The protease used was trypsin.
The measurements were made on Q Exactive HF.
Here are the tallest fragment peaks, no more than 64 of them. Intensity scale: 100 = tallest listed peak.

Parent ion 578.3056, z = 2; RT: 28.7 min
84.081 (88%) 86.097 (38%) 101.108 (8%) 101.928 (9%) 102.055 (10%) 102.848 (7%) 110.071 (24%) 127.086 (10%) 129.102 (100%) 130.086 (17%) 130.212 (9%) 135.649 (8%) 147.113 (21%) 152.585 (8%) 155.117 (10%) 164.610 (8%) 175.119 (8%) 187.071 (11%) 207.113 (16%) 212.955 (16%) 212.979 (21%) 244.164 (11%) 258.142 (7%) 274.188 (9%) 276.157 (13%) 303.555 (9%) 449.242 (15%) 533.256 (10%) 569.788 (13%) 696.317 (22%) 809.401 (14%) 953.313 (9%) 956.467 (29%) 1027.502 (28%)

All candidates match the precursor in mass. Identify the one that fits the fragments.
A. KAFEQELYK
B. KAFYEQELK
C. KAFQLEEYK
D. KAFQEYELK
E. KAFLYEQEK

The answer is E. A count of matched b and y ions gives 4 for A, 4 for B, 4 for C, 4 for D and 7 for E.

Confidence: very strong
Labelled peaks: [(147.113, "y1"), (276.157, "y2"), (533.256, "y4"), (696.317, "y5"), (809.401, "y6"), (956.467, "y7"), (1027.502, "y8"), (129.102, "y1-18"), (130.086, "y1-17"), (258.142, "y2-18"), (101.108, "a1"), (569.788, "precursor-17^2+"), (84.081, "K-17 immonium"), (86.097, "L/I immonium"), (102.055, "E immonium")]